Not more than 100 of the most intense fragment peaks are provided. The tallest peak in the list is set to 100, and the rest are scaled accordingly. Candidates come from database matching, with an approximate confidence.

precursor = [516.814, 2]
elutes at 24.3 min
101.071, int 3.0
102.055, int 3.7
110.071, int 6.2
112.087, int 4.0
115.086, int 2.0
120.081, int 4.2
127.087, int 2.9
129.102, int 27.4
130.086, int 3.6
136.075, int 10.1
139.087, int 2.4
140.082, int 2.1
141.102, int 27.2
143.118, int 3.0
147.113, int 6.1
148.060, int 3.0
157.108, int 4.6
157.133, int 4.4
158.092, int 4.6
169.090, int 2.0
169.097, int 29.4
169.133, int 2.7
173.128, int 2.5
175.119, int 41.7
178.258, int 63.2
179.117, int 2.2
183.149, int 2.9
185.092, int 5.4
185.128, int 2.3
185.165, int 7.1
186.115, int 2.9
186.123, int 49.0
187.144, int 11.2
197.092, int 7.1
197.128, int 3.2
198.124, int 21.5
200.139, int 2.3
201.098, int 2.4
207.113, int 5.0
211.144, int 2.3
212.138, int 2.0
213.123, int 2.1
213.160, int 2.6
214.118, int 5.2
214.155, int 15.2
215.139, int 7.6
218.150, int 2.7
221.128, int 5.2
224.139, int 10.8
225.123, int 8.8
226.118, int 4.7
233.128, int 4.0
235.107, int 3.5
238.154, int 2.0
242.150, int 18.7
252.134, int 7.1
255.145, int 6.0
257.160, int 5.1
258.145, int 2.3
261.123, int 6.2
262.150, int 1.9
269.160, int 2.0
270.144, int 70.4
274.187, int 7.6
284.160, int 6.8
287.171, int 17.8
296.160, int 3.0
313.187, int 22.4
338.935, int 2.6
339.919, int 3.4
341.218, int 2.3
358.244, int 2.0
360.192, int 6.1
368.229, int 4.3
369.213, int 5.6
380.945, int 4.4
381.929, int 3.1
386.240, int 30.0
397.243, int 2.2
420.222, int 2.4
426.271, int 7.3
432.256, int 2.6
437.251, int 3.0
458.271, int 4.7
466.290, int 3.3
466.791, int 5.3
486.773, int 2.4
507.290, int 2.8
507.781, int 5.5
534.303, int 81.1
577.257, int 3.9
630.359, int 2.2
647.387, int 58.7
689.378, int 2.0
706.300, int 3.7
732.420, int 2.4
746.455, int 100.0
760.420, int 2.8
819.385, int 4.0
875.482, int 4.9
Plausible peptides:
* TK[+57.0215]VIPYVR - 0.90
PTMs: carbamidomethylation on K2
Matched intensity: 48%
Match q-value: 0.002
Source protein: Alpha-S2-casein (CSN1S2, P02663)
Residues: 213-220
Protein's organism: Bos taurus
Observed mass: 1031.613 Da
Fragment matches: 175.119 [y(1)] | 274.187 [y(2)] | 437.251 [y(3)] | 534.303 [y(4)] | 647.387 [y(5)] | 746.455 [y(6)] | 466.290 [y(7)^2] | 287.171 [b(2)] | 386.240 [b(3)] | 157.108 [y(1)-H2O] | 158.092 [y(1)-NH3] | 257.160 [y(2)-NH3] | 420.222 [y(3)-NH3] | 630.359 [y(5)-NH3] | 269.160 [b(2)-H2O] | 270.144 [b(2)-NH3] | 368.229 [b(3)-H2O] | 369.213 [b(3)-NH3] | 358.244 [a(3)] | 183.149 [internal-IP-CO] | 185.165 [internal-VI-CO] | 211.144 [internal-IP] | 213.160 [internal-VI] | 233.128 [internal-PY-CO] | 261.123 [internal-PY] | 360.192 [internal-PYV] | 112.087 [R-NH3 immonium] | 136.075 [Y immonium]

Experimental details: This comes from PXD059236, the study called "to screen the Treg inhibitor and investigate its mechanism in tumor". The sample was sourced from Homo sapiens. 293T-RUNX1-Clu-Myc cells pretreated with MG132 (5 µM, 1 h), then Lac for 6 h; anti-RUNX1 or IgG immunoprecipitation, SDS-PAGE with silver staining, gel strips cut into 2 mm slices, in-gel digestion; Orbitrap Fusion Lumos LC-MS/MS. Conditions of this sample: strain: HEK293T expressing RUNX1-Clu-Myc; genotype: overexpression of RUNX1-Clu-Myc; treatment: MG132 then Lanatoside C; dose: MG132 5 µM; time: MG132 1 h, then Lanatoside C 6 h. Digestion was done with trypsin. Fragmentation was carried out by HCD, with Orbitrap Fusion Lumos as the instrument.